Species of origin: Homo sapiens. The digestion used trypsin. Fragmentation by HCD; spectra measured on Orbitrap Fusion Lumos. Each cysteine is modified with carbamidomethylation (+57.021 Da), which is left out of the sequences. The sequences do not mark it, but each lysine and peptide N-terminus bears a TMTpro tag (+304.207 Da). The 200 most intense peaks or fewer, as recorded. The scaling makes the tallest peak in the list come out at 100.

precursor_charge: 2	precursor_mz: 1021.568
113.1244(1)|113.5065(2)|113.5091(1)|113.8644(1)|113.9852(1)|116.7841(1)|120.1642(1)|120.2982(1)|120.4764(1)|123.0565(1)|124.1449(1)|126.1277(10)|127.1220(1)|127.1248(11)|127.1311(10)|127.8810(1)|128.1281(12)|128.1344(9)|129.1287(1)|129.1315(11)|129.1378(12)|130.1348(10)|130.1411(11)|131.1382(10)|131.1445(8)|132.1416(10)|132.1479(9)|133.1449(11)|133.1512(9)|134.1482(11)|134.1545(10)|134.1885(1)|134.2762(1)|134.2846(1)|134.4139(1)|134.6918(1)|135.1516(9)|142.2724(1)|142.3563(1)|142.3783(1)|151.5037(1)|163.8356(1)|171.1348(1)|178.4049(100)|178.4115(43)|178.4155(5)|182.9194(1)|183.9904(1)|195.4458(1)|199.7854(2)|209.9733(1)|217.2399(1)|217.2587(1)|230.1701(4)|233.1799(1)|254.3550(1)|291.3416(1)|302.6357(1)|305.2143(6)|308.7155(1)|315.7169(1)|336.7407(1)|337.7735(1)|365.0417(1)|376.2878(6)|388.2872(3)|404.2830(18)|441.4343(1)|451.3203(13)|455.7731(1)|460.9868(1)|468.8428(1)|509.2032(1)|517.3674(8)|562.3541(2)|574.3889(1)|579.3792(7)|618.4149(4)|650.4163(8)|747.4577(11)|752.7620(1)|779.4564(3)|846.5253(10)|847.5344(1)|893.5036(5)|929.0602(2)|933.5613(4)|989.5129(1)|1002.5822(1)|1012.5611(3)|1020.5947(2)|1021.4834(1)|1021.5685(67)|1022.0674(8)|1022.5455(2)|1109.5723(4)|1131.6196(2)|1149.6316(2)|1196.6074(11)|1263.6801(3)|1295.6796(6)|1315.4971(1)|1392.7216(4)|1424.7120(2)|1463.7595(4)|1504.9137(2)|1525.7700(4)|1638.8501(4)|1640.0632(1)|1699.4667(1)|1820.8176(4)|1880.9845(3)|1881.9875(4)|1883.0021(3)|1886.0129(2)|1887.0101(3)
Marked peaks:
451.3203,y1 +K
579.3792,y2 +Q
650.4163,y3 +A
779.4564,y4 +E
893.5036,y5 +N
1109.5723,y7 +SE
1196.6074,y8 +S
1295.6796,y9 +V
1424.7120,y10 +E
1525.7700,y11 +T
1638.8501,y12 +L
404.2830,b1 +V
517.3674,b2 +L
618.4149,b3 +T
747.4577,b4 +E
846.5253,b5 +V
933.5613,b6 +S
1149.6316,b8 +SE
1263.6801,b9 +N
1392.7216,b10 +E
1463.7595,b11 +A
562.3541,y2-NH3
1002.5822,b7-H2O
1131.6196,b8-H2O
376.2878,a1
1012.5611,prec-H2O(2+)
1021.5685,prec(2+)
305.2143,whole tag
126.1277,reporter ion
127.1220,reporter ion
127.1248,reporter ion
127.1311,reporter ion
128.1281,reporter ion
128.1344,reporter ion
129.1287,reporter ion
129.1315,reporter ion
129.1378,reporter ion
130.1348,reporter ion
130.1411,reporter ion
131.1382,reporter ion
131.1445,reporter ion
132.1416,reporter ion
132.1479,reporter ion
133.1449,reporter ion
133.1512,reporter ion
134.1482,reporter ion
134.1545,reporter ion
135.1516,reporter ion
847.5344,b5 iso1
1022.0674,prec(2+) iso1
Proposed sequence: VLTEVSSENEAQK
Match probability: 99%
Modifications: only the fixed ones
Intensity explained: 64%
Bonds covered: 11 of 12
Protein: Nesprin-1 (SYNE1, Q8NF91)
Taxon: Homo sapiens